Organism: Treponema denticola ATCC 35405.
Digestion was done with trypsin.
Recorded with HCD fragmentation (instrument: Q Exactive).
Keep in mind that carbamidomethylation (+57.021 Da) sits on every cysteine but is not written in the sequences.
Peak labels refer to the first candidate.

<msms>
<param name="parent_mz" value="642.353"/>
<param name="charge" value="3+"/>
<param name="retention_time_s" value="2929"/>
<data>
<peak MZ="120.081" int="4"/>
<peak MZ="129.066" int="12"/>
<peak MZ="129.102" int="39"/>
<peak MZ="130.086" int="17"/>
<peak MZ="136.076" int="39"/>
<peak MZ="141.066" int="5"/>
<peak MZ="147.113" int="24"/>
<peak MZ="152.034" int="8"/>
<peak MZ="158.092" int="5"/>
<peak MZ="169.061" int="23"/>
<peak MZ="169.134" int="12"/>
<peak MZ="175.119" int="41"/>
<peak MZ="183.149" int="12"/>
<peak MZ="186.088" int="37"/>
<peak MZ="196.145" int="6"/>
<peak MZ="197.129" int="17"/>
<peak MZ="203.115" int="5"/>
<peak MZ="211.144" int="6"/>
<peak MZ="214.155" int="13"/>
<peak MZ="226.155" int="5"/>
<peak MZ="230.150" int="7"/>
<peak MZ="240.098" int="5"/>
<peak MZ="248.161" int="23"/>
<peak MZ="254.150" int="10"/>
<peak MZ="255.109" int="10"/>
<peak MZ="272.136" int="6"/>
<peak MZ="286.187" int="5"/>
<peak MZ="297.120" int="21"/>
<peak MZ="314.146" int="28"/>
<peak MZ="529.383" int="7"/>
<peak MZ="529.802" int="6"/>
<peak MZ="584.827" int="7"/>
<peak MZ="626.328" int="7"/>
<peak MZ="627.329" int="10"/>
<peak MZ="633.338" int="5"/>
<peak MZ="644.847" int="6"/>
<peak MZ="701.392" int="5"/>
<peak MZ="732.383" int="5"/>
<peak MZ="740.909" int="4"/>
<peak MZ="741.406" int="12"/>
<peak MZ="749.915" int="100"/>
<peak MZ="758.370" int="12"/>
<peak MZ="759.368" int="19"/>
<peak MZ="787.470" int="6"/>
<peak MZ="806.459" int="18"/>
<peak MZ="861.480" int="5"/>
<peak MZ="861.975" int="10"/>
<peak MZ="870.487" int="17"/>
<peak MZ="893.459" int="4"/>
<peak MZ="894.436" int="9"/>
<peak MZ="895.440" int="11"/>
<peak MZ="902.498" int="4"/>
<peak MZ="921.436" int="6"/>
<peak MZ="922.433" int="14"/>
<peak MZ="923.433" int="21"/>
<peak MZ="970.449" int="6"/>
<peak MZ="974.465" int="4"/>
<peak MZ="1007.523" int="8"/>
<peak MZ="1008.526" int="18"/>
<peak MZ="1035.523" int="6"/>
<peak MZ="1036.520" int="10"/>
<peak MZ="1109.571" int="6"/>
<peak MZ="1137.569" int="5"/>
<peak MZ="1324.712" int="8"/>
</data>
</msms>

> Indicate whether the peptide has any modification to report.
No modification to report.

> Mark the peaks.
y1 +R	175.119
y4 +LIK	529.383
y6 +EE	787.470
y7 +D	902.498
y8 2+ +R	529.802
y10 2+ +TE	644.847
y11 2+ +L	701.392
y12 2+ +P	749.915
y13 2+ +I	806.459
y14 2+ +Q	870.487
b2 +GQ	186.088
b3 +Q	314.146
y2-NH3	286.187
y12-H2O 2+	740.909
y12-NH3 2+	741.406
y14-H2O 2+	861.480
y14-NH3 2+	861.975
b2-NH3	169.061
b3-NH3	297.120
a2	158.092
internal IP-CO	183.149
internal IP	211.144
internal RD	272.136

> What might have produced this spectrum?
GQQIPLTERDEELIKR (secure)

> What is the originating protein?
DNA-directed RNA polymerase subunit beta (rpoB, Q73JJ7), residues 1145 to 1160.

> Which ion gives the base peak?
m/z 749.915 is identified as y12 2+, representing the last 12 residues (PLTERDEELIKR), charge 2+.

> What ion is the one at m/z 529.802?
The ion observed at m/z 529.802 is y8 2+. It represents the last 8 residues (RDEELIKR), charge 2+.

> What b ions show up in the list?
b2 and b3.